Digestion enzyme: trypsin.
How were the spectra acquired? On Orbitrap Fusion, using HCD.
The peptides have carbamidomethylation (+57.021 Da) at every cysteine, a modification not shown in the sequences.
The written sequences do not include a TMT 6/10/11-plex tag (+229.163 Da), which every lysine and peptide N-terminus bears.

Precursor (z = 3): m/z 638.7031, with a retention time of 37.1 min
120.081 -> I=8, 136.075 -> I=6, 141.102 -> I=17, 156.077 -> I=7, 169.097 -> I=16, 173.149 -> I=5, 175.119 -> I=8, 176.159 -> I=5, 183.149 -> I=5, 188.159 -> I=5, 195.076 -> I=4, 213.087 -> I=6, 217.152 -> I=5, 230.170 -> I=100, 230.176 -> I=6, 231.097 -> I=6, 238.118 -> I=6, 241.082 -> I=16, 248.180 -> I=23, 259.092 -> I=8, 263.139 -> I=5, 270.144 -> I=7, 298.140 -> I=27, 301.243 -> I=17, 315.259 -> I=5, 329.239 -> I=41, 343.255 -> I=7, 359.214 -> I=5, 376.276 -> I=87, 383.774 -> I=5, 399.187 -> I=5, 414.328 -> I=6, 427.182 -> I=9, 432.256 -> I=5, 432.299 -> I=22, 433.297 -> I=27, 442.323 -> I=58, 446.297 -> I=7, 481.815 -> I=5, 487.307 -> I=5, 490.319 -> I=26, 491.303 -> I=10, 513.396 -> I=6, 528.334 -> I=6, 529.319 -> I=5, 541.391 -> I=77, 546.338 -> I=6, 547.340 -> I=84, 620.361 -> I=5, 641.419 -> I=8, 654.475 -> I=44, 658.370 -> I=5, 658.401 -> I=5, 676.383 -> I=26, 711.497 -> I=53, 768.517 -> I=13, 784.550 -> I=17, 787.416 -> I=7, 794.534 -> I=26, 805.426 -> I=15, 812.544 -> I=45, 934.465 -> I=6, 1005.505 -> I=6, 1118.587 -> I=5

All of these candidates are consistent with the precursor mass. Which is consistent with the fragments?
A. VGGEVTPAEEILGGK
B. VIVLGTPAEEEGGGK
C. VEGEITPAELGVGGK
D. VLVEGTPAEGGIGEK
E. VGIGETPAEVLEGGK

B, sequence VIVLGTPAEEEGGGK. b and y ions matched in the spectrum: 5 for A, 15 for B, 5 for C, 4 for D and 5 for E.

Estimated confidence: very high
Peaks accounted for: {"376.276": "y1", "433.297": "y2", "217.152": "y2++", "490.319": "y3", "547.340": "y4", "676.383": "y5", "805.426": "y6", "934.465": "y7", "1005.505": "y8", "329.239": "b1", "442.323": "b2", "541.391": "b3", "654.475": "b4", "711.497": "b5", "812.544": "b6", "658.370": "y5-H2O", "787.416": "y6-H2O", "794.534": "b6-H2O", "301.243": "a1", "414.328": "a2", "513.396": "a3", "784.550": "a6", "141.102": "int. PA-CO", "169.097": "int. PA", "231.097": "int. EE-CO", "241.082": "int. EE-H2O", "259.092": "int. EE", "270.144": "int. TPA", "298.140": "int. PAE", "399.187": "int. TPAE", "427.182": "int. PAEE", "230.170": "cleaved tag"}